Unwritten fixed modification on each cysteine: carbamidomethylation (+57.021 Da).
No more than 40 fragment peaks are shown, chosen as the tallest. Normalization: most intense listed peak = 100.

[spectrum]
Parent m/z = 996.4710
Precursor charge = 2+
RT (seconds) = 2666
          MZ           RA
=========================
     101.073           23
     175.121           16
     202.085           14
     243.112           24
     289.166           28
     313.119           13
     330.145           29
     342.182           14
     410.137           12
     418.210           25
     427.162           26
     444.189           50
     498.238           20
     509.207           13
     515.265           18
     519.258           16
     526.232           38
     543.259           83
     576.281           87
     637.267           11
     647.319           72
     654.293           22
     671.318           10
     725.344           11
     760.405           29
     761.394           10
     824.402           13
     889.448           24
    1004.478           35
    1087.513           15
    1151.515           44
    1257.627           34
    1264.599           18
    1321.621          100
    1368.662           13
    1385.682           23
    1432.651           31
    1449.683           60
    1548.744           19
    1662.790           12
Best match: SNQNVQGLM(ox)DELAGTENR
Match probability: 0.99
Modifications: oxidation on M9 | Monoisotopic mass: 1990.9014 Da | Intensity explained: 93% | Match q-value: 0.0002 | From protein: LemA family protein (RAK27_04945, A0AAW9JR53) | Taxon: Carnobacterium maltaromaticum | Order not shown by the fragments: S1-N2
Explained peaks:
- Imm-Q, 101.073
- y1+, 175.121
- b2+, 202.085
- int NQ, 243.112
- y2+, 289.166
- b3-NH3+, 313.119
- b3+, 330.145
- int QNV, 342.182
- y3+, 418.210
- b4-NH3+, 427.162
- b4+, 444.189
- a5+, 515.265
- y4+, 519.258
- b5-NH3+, 526.232
- b5+, 543.259
- y5+, 576.281
- y6+, 647.319
- b6-NH3+, 654.293
- b6+, 671.318
- y13++, 725.344
- y7+, 760.405
- b8-NH3+, 824.402
- y8+, 889.448
- y9+, 1004.478
- y10-CH4SO+, 1087.513
- y10+, 1151.515
- y12-CH4SO+, 1257.627
- y11+, 1264.599
- y12+, 1321.621
- y13-CH4SO+, 1385.682
- y13-NH3+, 1432.651
- y13+, 1449.683
- y14+, 1548.744
- y15+, 1662.790

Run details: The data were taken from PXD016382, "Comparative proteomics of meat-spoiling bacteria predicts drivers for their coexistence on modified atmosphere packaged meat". Digestion protease: trypsin. Run on Q Exactive HF-X, fragmented with HCD.